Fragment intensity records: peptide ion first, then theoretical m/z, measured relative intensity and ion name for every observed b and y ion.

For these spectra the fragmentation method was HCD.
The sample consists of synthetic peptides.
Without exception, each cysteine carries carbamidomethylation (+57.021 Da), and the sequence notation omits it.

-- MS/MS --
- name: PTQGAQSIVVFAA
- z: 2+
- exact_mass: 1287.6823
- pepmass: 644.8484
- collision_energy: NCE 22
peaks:
981.536 = 100.0 b10
882.468 = 51.6 b9
308.160 = 40.6 y3
161.092 = 30.1 y2
1128.605 = 20.5 b11
783.400 = 16.4 b8
583.283 = 14.9 b6
506.297 = 13.3 y5
407.229 = 9.9 y4
455.225 = 4.2 b5
327.166 = 3.0 b3

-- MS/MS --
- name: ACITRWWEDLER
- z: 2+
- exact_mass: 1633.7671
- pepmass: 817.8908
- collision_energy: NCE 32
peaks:
1218.536 = 100.0 b9
417.246 = 99.1 y3
175.119 = 72.5 y1
232.075 = 41.2 b2
1033.474 = 36.5 y7
1460.663 = 32.4 b11
1103.509 = 25.6 b8
532.273 = 24.7 y4
847.394 = 24.5 y6
602.308 = 16.6 b5
345.159 = 10.8 b3
1331.620 = 9.7 b10
788.387 = 9.1 b6
661.315 = 8.3 y5
702.357 = 8.2 y10(2+)
974.466 = 6.9 b7
609.772 = 5.4 b9(2+)
446.207 = 5.3 b4
595.291 = 3.4 y8(2+)
645.815 = 3.1 y9(2+)
304.162 = 3.1 y2

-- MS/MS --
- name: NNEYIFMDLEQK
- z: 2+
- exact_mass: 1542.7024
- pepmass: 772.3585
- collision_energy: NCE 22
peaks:
910.434 = 100.0 y7
1023.518 = 65.2 y8
1186.581 = 61.3 y9
358.136 = 49.6 b3
763.365 = 46.2 y6
521.199 = 42.7 b4
229.093 = 38.3 b2
1315.624 = 26.7 y10
634.283 = 24.9 b5
632.325 = 20.3 y5
404.214 = 9.4 y3
781.352 = 7.6 b6
517.298 = 6.6 y4
275.171 = 6.5 y2
147.113 = 5.1 y1
912.392 = 5.0 b7
715.337 = 3.9 y11(2+)
1397.604 = 1.8 b11
1027.419 = 1.7 b8
1140.503 = 1.6 b9
1269.546 = 1.3 b10
658.316 = 1.2 y10(2+)

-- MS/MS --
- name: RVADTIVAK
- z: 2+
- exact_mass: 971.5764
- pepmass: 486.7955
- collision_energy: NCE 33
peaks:
656.373 = 100.0 b6
755.441 = 57.1 b7
543.289 = 56.6 b5
218.150 = 48.6 y2
147.113 = 38.4 y1
442.241 = 30.1 b4
826.478 = 25.2 b8
317.218 = 13.1 y3
531.350 = 4.7 y5
328.690 = 1.8 b6(2+)
378.224 = 1.8 b7(2+)
327.214 = 1.7 b3
717.414 = 1.5 y7
816.483 = 1.1 y8
430.302 = 0.9 y4
256.177 = 0.7 b2
272.148 = 0.5 b5(2+)